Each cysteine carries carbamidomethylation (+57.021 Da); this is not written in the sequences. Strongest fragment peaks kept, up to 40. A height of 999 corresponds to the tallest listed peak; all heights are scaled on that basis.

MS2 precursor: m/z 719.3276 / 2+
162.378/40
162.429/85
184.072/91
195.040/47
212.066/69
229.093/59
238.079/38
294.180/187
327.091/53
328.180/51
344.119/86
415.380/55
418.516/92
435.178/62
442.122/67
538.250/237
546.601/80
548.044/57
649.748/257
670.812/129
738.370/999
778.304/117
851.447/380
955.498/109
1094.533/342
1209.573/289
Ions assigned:
| m/z | ion |
|---|---|
| 738.370 | y6 |
| 851.447 | y7 |
| 1094.533 | y9 |
| 1209.573 | y10 |
| 538.250 | y4 |
| 294.180 | y2 |
| 344.119 | b3 |
| 212.066 | b2-NH3 |
| 442.122 | b4-NH3 |
| 229.093 | b2 |
| 327.091 | b3-NH3 |
Sequences that fit:
* NNDDQISLDEFK (confidence 99%)
Mods: none; Chemical formula: C60H92N16O25; Share of listed intensity explained: 68%; Neutral mass: 1436.641 Da

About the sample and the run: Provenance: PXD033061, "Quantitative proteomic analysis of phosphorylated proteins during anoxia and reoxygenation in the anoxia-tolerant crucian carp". Taxon: Carassius carassius. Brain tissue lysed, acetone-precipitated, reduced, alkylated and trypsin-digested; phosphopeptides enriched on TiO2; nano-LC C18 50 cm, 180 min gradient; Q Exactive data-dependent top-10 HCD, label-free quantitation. Recorded for this sample: material: brain; extract: phosphopeptides (TiO2 enrichment). The peptides result from digestion with trypsin. Which instrument? Q Exactive.